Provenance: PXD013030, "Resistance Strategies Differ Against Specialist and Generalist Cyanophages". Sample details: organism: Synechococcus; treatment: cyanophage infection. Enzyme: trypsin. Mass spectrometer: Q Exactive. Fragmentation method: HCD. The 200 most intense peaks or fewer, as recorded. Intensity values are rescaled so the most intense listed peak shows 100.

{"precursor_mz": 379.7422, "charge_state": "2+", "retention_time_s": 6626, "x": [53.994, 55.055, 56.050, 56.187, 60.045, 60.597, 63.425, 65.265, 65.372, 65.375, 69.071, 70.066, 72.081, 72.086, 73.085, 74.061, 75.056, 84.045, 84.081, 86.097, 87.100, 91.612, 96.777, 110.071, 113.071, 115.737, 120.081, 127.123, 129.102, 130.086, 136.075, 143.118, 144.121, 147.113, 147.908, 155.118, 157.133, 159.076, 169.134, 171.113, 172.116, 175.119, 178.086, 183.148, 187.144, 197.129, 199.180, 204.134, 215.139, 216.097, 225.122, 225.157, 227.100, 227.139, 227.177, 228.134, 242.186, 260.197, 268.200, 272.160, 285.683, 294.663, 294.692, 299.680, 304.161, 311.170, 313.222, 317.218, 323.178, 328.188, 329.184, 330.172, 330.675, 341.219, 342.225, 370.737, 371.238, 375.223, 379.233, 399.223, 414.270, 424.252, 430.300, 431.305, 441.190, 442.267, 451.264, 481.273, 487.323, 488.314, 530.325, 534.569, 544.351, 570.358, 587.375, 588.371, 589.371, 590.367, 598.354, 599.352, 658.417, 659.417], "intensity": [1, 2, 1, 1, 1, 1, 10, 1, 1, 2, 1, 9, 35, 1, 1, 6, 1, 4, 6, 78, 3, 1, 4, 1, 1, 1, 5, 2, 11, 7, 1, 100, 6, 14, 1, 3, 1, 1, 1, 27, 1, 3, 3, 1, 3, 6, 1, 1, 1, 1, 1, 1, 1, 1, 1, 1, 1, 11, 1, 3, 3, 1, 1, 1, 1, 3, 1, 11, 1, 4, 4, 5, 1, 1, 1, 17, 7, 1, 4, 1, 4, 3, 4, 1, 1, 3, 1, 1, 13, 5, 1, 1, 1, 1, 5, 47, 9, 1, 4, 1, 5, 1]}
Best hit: [Carbamidomethyl]-SALLLGK (25%); IAKELGK (15%); none of these (60%)
Precursor neutral mass: 757.470 Da
Marked peaks for the first candidate: 147.113 [y1 +K], 204.134 [y2 +G], 317.218 [y3 +L], 430.300 [y4 +L], 216.097 [b2 +[Carbamidomethyl]-SA], 329.184 [b3 +L], 442.267 [b4 +L], 129.102 [y1-H2O], 130.086 [y1-NH3], 311.170 [b3-H2O], 424.252 [b4-H2O], 414.270 [a4], 370.737 [p-H2O^2], 60.045 [immonium S], 84.081 [immonium K-NH3], 86.097 [immonium L/I], 87.100 [immonium L/I+i], 371.238 [p-H2O^2+i], 431.305 [y4+i]